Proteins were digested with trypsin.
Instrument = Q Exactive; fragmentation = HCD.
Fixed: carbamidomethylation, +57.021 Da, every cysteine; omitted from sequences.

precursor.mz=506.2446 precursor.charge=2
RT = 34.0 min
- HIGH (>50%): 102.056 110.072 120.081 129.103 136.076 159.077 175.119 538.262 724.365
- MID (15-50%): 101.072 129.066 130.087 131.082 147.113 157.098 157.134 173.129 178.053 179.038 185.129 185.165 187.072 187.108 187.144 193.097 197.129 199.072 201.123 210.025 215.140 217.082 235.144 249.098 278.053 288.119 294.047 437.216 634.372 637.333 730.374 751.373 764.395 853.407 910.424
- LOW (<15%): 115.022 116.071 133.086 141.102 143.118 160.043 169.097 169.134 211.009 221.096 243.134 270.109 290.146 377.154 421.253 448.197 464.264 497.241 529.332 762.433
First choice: TGESVTFDR
Confidence: 0.99
Calculated monoisotopic mass: 1010.4669 Da | Error: +7.7 ppm | Matched intensity: 34% | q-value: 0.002 | Neutral mass: 1010.475 Da | Residues the ladder does not order: none
Identified fragments: 102.056 imm(E), 120.081 imm(F), 131.082 a2, 159.077 b2, 175.119 y1, 270.109 b3-18, 288.119 b3, 290.146 y2, 437.216 y3, 497.241 precursor-18(2+), 538.262 y4, 637.333 y5, 724.365 y6, 853.407 y7, 910.424 y8